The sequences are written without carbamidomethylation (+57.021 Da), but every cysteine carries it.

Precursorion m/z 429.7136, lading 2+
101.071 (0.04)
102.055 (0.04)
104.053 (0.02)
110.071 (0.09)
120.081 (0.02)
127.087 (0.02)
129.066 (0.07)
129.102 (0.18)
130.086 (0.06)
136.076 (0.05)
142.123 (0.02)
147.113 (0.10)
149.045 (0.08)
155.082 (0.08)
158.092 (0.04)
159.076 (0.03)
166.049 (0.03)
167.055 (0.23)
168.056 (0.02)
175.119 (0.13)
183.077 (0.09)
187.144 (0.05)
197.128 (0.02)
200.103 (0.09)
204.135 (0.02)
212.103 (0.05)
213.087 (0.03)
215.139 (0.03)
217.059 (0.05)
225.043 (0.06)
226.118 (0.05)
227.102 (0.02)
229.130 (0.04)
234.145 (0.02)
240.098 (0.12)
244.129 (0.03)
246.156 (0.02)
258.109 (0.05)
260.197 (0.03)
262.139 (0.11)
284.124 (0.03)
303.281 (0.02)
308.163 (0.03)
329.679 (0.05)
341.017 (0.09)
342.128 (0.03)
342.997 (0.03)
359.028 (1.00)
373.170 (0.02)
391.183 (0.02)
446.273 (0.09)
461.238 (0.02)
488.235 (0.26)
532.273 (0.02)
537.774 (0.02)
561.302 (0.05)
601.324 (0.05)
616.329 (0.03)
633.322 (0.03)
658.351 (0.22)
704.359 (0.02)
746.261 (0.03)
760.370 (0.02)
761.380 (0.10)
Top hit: EQIPEDK
How sure: near certain, 99%
Modified residues: none
Precursor mass error: -0.5 ppm
Explained intensity: 23%
Cleavages seen: 5 of 6
From protein: Plasma membrane calcium-transporting ATPase 3 (ATP2B3, Q16720)
Residues: 563-569
Species: Homo sapiens
Neutral mass: 857.413 Da
Identified fragments: 147.11 y1 | 262.14 y2 | 391.18 y3 | 488.24 y4 | 601.32 y5 | 258.11 b2 | 129.10 y1-18 | 130.09 y1-17 | 244.13 y2-18 | 373.17 y3-18 | 240.10 b2-18 | 102.06 a1 | 101.07 Q immonium

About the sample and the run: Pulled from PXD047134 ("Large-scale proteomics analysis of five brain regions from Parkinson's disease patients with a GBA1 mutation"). Sample source (organism): Homo sapiens. Sample conditions: material: brain tissue; clinical group: control. Protease used: trypsin. Fragment spectra were generated by HCD and measured on Q Exactive HF.